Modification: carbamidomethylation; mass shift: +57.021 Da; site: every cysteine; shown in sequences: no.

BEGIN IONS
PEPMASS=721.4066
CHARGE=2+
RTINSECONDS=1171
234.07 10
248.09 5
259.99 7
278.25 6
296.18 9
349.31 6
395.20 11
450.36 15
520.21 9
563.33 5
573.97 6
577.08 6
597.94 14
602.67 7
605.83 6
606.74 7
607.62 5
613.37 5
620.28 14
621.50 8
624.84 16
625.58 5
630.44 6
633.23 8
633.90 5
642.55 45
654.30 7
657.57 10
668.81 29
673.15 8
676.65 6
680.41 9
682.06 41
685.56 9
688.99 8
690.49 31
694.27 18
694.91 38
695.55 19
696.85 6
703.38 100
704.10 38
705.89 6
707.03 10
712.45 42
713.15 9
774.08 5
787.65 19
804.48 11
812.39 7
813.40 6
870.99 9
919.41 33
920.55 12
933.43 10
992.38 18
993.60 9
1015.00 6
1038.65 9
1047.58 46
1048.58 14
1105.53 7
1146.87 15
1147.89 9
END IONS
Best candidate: GTHVKDQLLTTTK - high, 99%
Modified residues: none
Molecular formula: C62H108N18O21
Monoisotopic mass: 1440.7936 Da
Precursor mass error: +3.5 ppm
Matched intensity: 36%
Bonds covered: 9 of 12
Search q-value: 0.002
Protein's organism: Trypanosoma brucei
Observed mass: 1440.799 Da
Order taken from the database: G1-T2, Q7-L8, T12-K13
Peak labels: 248.09 y(2), 278.25 b(3)-H2O, 296.18 b(3), 349.31 y(3), 395.20 b(4), 450.36 y(4), 563.33 y(5), 573.97 y(10)++, 597.94 b(11)++, 620.28 b(6)-H2O, 642.55 y(11)++, 712.45 precursor-H2O++, 804.48 y(7), 919.41 y(8), 920.55 y(8) 13C, 992.38 b(9), 1047.58 y(9), 1048.58 y(9) 13C, 1146.87 y(10), 1147.89 y(10) 13C

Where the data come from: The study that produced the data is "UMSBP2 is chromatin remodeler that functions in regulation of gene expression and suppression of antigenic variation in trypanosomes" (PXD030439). Sample source (organism): Trypanosoma brucei. The study examines whether the Trypanosoma brucei zinc-finger protein UMSBP2 acts as a chromatin remodeler. Proteins binding UMSBP2 were captured from cell lysate on an affinity column carrying UMSBP2, eluted with high salt, separated by SDS-PAGE, and gel bands were identified by LC-MS/MS. Cell lysate passed over TbUMSBP2 affinity column; high-salt eluates separated by SDS-PAGE, bands excised and trypsin-digested; peptides analysed by LC-MS/MS on LTQ Orbitrap. Sample conditions: material: cell lysate; treatment: affinity pull-down with TbUMSBP2 bait; extract: high-salt eluate, SDS-PAGE gel band, tryptic digest. The proteins underwent trypsin digestion. Note that the data were acquired on LTQ Orbitrap with CID fragmentation. Fragments were measured at unit resolution, so match them within 0.5 m/z.